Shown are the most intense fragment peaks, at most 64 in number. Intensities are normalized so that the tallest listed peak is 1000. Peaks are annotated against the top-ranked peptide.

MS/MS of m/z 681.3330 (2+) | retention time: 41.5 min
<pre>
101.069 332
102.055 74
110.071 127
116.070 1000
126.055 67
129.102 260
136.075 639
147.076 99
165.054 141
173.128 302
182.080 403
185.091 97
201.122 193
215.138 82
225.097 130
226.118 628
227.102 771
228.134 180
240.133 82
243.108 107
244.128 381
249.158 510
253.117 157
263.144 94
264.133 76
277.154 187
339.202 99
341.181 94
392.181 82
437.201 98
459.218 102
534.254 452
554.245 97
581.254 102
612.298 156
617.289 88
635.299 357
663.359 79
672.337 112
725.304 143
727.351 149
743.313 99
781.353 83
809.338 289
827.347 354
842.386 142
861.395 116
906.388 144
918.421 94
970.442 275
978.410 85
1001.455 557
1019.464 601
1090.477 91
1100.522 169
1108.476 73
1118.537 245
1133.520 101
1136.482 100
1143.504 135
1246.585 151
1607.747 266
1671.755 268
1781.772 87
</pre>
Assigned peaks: 116.070 y1; 244.128 y2; 727.351 y7; 842.386 y8; 277.154 b2; 392.181 b3; 635.299 b5; 861.395 b7; 918.421 b8; 1019.464 b9; 1118.537 b10; 1246.585 b11; 226.118 y2-18; 227.102 y2-17; 612.298 y6-18; 534.254 y10-18^2; 617.289 b5-18; 1001.455 b9-18; 1100.522 b10-18; 249.158 a2; 173.128 internal-TV-28; 201.122 internal-TV; 228.134 internal-VQ; 341.181 internal-KDP; 102.055 immonium E; 136.075 immonium Y
Proposed peptides:
- IYDKDPEGTVQP - 99%
Calculated mass: 1360.6511 Da
Precursor mass error: +0.3 ppm
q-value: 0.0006
Protein match: Cysteine-rich protein 2 (Crip2, Q9DCT8)
Measured neutral mass: 1360.651 Da

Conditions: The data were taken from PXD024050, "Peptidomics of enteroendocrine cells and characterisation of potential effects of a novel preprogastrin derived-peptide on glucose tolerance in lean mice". The sample comes from Mus musculus. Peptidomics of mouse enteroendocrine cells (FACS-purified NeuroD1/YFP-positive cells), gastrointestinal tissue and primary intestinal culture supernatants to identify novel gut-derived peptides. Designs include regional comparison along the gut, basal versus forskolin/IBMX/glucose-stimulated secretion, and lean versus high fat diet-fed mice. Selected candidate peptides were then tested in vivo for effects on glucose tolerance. The peptides were analyzed without enzymatic digestion. Instrument = Q Exactive.